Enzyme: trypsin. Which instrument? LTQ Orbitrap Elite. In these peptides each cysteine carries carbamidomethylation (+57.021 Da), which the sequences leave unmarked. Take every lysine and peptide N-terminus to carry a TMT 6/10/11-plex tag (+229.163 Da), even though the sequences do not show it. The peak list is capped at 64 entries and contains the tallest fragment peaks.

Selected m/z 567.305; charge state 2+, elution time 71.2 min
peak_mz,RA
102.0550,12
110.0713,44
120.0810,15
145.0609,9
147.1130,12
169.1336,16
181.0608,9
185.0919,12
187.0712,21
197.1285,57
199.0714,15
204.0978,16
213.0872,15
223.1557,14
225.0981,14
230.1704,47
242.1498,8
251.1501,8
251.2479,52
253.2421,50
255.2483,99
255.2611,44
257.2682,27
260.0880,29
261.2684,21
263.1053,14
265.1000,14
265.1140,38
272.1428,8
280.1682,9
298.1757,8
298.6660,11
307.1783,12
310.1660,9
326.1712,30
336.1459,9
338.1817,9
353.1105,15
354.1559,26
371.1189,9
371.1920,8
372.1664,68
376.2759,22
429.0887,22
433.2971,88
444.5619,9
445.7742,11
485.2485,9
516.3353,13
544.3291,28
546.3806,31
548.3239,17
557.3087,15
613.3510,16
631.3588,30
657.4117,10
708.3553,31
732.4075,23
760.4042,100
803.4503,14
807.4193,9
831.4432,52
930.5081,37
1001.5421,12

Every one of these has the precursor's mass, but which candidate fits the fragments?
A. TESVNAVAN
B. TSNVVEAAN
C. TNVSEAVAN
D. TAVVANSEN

The answer is C. Matched b and y ions per candidate: 5 for A, 4 for B, 7 for C and 1 for D.

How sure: 99%
Identified fragments: y2 +AN (204.10), b3 +TNV (544.33), b4 +S (631.36), b5 +E (760.40), b6 +A (831.44), b7 +V (930.51), b8 +A (1001.54), y2-NH3 (187.07), b4-H2O (613.35), a3 (516.34), a5 (732.41), a6 (803.45), AVA internal (242.15), EAVA internal (371.19), Imm-E (102.06), whole tag (230.17)